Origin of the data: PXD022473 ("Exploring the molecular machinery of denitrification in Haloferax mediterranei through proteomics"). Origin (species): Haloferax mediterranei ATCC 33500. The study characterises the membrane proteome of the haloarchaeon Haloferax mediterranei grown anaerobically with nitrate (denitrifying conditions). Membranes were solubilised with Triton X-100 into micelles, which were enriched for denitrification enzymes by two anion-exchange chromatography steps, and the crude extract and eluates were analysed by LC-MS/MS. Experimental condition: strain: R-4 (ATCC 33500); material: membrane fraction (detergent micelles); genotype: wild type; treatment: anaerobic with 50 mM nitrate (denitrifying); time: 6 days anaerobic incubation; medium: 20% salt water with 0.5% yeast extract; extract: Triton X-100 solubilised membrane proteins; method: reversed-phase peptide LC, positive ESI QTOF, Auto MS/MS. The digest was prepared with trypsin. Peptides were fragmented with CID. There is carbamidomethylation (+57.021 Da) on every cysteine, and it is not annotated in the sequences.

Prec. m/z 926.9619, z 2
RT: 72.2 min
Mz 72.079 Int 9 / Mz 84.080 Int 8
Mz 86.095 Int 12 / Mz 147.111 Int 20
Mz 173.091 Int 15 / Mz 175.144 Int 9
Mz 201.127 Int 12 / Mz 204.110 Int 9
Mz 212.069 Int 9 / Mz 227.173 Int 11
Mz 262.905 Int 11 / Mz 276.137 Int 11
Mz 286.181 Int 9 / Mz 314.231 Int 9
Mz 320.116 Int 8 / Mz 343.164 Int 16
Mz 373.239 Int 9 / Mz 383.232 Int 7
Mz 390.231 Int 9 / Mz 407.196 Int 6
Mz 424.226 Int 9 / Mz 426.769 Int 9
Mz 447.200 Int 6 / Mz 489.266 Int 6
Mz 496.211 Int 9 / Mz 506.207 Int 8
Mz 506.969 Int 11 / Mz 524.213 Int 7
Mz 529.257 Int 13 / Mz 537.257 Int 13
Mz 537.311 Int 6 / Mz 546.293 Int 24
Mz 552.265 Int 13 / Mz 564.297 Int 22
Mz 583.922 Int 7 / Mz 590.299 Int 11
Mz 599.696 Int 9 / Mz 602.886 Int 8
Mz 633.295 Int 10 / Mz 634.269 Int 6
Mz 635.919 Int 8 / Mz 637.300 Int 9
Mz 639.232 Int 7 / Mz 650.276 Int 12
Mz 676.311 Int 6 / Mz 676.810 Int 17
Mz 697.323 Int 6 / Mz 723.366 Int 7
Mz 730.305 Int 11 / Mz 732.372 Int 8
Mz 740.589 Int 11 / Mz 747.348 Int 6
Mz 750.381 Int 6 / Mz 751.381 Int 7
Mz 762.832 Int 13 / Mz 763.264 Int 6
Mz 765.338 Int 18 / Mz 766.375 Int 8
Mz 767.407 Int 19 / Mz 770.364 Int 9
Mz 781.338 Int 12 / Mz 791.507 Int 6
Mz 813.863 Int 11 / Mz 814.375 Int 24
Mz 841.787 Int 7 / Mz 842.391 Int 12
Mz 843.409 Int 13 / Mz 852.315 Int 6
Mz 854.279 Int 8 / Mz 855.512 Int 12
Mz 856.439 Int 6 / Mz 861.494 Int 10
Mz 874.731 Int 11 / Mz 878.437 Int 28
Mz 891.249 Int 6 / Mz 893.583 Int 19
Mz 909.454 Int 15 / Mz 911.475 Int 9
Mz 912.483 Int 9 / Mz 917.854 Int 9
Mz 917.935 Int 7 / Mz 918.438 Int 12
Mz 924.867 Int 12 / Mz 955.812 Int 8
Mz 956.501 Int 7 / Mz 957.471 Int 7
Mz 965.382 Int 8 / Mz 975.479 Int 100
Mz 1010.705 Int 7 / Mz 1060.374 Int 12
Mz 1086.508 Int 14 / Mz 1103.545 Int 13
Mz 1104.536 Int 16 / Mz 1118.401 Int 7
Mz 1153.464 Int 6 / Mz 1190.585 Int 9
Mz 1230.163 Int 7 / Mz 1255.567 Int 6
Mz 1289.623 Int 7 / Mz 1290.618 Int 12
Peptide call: LLSSYWQPGEGM[Oxidation]LVEK (confidence 65%); LLSSYWQP[Oxidation]GEGMLVEK (confidence 5%)
The fragments leave the site open.
Measured neutral mass: 1851.909 Da
Peak labels under the best match:
  147.111 y1 +K
  1103.545 y10
  552.265 y10 2+
  1289.623 y11 +W
  770.364 y13 2+ +SY
  813.863 y14 2+ +S
  227.173 b2 +LL
  564.297 b5 +SSY
  750.381 b6 +W
  878.437 b7 +Q
  975.479 b8 +P
  911.475 y9-CH4SO
  1086.508 y10-NH3
  383.232 b4-H2O
  546.293 b5-H2O
  732.372 b6-H2O
  957.471 b8-H2O
  917.935 parent-H2O 2+
  918.438 parent-NH3 2+
  524.213 internal SSYW
  72.079 immonium V
  84.080 immonium K-NH3
  86.095 immonium L/I
  912.483 y9-CH4SO 13C